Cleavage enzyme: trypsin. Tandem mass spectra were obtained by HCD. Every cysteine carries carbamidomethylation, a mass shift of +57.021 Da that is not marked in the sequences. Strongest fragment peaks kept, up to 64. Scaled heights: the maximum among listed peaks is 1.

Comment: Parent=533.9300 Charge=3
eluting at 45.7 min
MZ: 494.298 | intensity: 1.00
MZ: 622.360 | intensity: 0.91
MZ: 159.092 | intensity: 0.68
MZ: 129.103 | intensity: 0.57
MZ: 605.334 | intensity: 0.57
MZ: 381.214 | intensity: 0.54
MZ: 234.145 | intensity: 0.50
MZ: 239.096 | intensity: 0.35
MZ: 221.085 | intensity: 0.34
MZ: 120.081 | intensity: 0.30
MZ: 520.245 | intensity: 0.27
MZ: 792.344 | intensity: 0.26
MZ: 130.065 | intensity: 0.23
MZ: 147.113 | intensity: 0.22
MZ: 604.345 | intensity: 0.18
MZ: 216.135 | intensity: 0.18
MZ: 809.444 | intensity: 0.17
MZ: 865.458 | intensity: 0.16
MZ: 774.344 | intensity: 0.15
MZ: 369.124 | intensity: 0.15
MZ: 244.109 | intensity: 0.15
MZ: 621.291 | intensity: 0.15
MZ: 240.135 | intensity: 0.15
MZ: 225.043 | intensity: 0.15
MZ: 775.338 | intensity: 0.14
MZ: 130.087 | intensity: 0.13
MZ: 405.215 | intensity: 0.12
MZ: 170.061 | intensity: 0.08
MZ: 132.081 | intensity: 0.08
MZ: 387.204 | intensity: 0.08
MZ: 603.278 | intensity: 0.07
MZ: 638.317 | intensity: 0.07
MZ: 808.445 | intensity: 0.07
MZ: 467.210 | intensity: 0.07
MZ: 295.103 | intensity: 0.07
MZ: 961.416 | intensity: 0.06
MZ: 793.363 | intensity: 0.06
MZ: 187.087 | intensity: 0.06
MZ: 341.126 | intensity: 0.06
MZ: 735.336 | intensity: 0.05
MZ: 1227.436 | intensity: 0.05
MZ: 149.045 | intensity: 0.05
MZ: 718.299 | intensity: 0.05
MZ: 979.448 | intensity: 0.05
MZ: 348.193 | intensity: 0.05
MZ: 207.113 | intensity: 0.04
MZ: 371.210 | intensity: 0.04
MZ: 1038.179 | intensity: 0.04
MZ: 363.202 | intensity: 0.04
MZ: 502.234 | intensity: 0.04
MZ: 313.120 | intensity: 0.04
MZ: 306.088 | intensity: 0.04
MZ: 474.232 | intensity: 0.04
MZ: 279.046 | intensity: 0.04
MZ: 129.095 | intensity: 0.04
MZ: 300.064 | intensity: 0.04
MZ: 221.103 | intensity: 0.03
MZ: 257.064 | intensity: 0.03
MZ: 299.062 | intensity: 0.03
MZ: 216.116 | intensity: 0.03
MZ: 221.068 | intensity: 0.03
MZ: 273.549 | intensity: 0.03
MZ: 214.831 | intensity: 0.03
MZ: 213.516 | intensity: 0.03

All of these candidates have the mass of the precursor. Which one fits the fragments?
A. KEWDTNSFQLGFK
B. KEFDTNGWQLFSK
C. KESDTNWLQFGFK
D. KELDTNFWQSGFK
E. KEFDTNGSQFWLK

B, i.e. KEFDTNGWQLFSK.

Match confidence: 0.90
Peaks accounted for: 120.081 = F immonium, 129.103 = y1-H2O, 130.087 = y1-NH3, 147.113 = y1, 159.092 = W immonium, 216.135 = y2-H2O, 234.145 = y2, 240.135 = b2-H2O, 244.109 = internal-GW, 348.193 = internal-LFS, 363.202 = y3-H2O, 381.214 = y3, 387.204 = b3-H2O, 405.215 = b3, 494.298 = y4, 502.234 = b4-H2O, 520.245 = b4, 603.278 = b5-H2O, 604.345 = y5-H2O, 605.334 = y5-NH3, 621.291 = b5, 622.360 = y5, 718.299 = b6-NH3, 735.336 = b6, 774.344 = b7-H2O, 808.445 = y6, 865.458 = y7, 961.416 = b8-NH3